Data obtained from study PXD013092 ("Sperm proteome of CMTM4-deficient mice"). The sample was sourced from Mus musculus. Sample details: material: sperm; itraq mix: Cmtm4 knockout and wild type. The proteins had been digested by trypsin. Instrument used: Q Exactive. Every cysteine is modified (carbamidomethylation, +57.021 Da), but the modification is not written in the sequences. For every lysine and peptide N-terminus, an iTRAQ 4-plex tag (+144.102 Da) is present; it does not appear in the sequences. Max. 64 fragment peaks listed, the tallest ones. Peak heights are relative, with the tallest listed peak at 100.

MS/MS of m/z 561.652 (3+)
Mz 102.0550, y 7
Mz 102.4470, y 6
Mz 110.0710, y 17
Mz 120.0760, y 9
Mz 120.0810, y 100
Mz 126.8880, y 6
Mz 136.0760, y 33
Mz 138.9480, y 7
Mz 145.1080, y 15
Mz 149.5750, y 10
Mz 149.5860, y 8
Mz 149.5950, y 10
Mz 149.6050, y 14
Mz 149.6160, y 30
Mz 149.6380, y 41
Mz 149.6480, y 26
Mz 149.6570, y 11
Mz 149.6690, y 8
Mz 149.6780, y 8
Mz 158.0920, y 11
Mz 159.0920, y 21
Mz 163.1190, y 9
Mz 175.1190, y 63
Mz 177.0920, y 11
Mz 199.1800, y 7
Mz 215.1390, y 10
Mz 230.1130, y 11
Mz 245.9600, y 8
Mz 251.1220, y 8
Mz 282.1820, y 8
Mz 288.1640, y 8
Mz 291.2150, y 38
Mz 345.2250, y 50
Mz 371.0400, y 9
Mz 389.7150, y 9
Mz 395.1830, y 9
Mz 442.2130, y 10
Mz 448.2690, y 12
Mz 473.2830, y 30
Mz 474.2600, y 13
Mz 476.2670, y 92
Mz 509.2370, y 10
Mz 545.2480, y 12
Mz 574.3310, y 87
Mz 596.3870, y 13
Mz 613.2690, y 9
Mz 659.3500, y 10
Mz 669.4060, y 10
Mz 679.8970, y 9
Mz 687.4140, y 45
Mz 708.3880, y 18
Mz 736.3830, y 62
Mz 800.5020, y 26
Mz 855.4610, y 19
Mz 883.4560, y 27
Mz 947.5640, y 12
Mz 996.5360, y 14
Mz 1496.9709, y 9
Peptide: SLMPYFLLTQAVR (almost certain, 99%)
Elemental formula: C76[13C]3H127N18[15N]O19S
Calculated monoisotopic mass: 1681.9347 Da
Explained intensity: 62%
Protein match: 26S proteasome non-ATPase regulatory subunit 3 (Psmd3, P14685)
Marked peaks:
Mz 102.0550, y 7, annotation unknown
Mz 102.4470, y 6, annotation unknown
Mz 110.0710, y 17, annotation unknown
Mz 120.0760, y 9, annotation unknown
Mz 120.0810, y 100, annotation imm(F)
Mz 126.8880, y 6, annotation unknown
Mz 136.0760, y 33, annotation imm(Y)
Mz 138.9480, y 7, annotation unknown
Mz 145.1080, y 15, annotation cleaved tag
Mz 149.5750, y 10, annotation unknown
Mz 149.5860, y 8, annotation unknown
Mz 149.5950, y 10, annotation unknown
Mz 149.6050, y 14, annotation unknown
Mz 149.6160, y 30, annotation unknown
Mz 149.6380, y 41, annotation unknown
Mz 149.6480, y 26, annotation unknown
Mz 149.6570, y 11, annotation unknown
Mz 149.6690, y 8, annotation unknown
Mz 149.6780, y 8, annotation unknown
Mz 158.0920, y 11, annotation y(1)-NH3
Mz 159.0920, y 21, annotation unknown
Mz 163.1190, y 9, annotation unknown
Mz 175.1190, y 63, annotation y(1)
Mz 177.0920, y 11, annotation unknown
Mz 199.1800, y 7, annotation unknown
Mz 215.1390, y 10, annotation int LT
Mz 230.1130, y 11, annotation int TQ
Mz 245.9600, y 8, annotation unknown
Mz 251.1220, y 8, annotation unknown
Mz 282.1820, y 8, annotation unknown
Mz 288.1640, y 8, annotation unknown
Mz 291.2150, y 38, annotation unknown
Mz 345.2250, y 50, annotation b(2)
Mz 371.0400, y 9, annotation unknown
Mz 389.7150, y 9, annotation unknown
Mz 395.1830, y 9, annotation unknown
Mz 442.2130, y 10, annotation unknown
Mz 448.2690, y 12, annotation a(3)
Mz 473.2830, y 30, annotation y(4)
Mz 474.2600, y 13, annotation unknown
Mz 476.2670, y 92, annotation b(3)
Mz 509.2370, y 10, annotation unknown
Mz 545.2480, y 12, annotation unknown
Mz 574.3310, y 87, annotation y(5)
Mz 596.3870, y 13, annotation unknown
Mz 613.2690, y 9, annotation unknown
Mz 659.3500, y 10, annotation unknown
Mz 669.4060, y 10, annotation y(6)-H2O
Mz 679.8970, y 9, annotation unknown
Mz 687.4140, y 45, annotation y(6)
Mz 708.3880, y 18, annotation a(5)
Mz 736.3830, y 62, annotation b(5)
Mz 800.5020, y 26, annotation y(7)
Mz 855.4610, y 19, annotation a(6)
Mz 883.4560, y 27, annotation b(6)
Mz 947.5640, y 12, annotation y(8)
Mz 996.5360, y 14, annotation b(7)
Mz 1496.9709, y 9, annotation unknown